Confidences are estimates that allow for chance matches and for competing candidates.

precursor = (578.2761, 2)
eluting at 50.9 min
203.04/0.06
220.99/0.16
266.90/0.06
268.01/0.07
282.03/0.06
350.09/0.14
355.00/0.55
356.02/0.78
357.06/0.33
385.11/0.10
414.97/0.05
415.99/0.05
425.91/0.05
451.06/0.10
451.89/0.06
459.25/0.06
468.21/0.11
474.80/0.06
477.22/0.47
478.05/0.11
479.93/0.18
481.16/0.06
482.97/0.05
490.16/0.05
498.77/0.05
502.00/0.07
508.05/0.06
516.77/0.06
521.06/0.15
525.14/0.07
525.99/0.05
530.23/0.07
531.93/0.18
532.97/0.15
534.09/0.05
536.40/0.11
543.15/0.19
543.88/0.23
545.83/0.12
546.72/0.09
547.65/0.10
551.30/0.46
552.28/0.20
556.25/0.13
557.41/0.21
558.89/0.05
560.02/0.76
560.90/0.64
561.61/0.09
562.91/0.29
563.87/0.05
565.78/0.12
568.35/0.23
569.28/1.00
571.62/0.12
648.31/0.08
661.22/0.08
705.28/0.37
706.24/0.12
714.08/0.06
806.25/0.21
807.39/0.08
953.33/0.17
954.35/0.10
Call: MAFTGSTEVGR (0.99)
Backbone bonds with an ion: 4 of 10
Measured neutral mass: 1154.538 Da
Stretches of unproven order: M1-A2, S6-R11
Peak identities:
569.28 precursor-H2O++
477.22 y9++
705.28 y7
806.25 y8
543.15 y5-H2O
953.33 y9
350.09 b3
706.24 y7 13C
954.35 y9 13C
451.06 b4
807.39 y8 13C
648.31 y6
203.04 b2
508.05 b5
490.16 b5-H2O

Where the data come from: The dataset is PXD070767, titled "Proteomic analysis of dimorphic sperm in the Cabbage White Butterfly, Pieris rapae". This sample is of Pieris rapae rapae origin. Peptides were produced with trypsin as the protease. The instrument in this experiment was Orbitrap Fusion Lumos; ions were fragmented by CID. Low-resolution MS/MS; allow 0.5 m/z on fragment masses.